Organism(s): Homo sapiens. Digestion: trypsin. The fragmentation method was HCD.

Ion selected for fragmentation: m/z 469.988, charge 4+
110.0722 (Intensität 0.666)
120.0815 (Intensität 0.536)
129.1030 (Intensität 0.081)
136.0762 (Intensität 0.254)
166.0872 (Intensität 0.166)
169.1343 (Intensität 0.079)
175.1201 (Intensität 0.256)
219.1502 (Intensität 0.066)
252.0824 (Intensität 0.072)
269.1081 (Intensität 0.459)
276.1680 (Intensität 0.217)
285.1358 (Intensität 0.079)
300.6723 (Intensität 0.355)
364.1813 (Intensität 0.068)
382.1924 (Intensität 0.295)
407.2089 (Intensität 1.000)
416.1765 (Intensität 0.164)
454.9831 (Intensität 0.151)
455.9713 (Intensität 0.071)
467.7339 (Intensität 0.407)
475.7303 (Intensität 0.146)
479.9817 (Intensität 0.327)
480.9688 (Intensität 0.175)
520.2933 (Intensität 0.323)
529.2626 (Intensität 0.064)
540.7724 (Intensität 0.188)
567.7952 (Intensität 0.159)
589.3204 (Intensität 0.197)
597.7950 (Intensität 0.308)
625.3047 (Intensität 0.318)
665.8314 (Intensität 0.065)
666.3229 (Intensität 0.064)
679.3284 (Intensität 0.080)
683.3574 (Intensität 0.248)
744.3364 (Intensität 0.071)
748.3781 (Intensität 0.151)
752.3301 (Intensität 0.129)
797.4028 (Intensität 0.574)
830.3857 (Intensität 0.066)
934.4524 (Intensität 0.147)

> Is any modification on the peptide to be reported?
Yes: deamidation on N6.

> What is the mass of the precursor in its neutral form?
1875.923 Da, the result of (m/z minus 1.00728) times 4.

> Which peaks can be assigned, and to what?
{"175.1201": "y1", "276.1680": "y2", "407.2089": "y3", "520.2933": "y4", "683.3574": "y5", "797.4028": "y6", "934.4524": "y7", "467.7339": "y7^2", "567.7952": "y9^2", "625.3047": "y10^2", "748.3781": "y12^2", "382.1924": "b3", "529.2626": "b4", "830.3857": "b7", "540.7724": "b9^2", "597.7950": "b10^2", "679.3284": "b11^2", "666.3229": "y5-17", "665.8314": "y11-18^2", "364.1813": "b3-18", "269.1081": "int MH", "285.1358": "int HF", "416.1765": "int MHF", "110.0722": "immonium H", "120.0815": "immonium F", "136.0762": "immonium Y"}

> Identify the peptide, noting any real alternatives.
1. LMHFVN[Deamidated]SLHNYIMTR | 0.99

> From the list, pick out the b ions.
b3, b4, b7, b9, b10 and b11.

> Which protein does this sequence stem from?
Gamma-tubulin complex component 5 (TUBGCP5, Q96RT8), residues 890 to 904.

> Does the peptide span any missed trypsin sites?
No missed sites.

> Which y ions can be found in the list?
y1, y2, y3, y4, y5, y6, y7, y9, y10 and y12.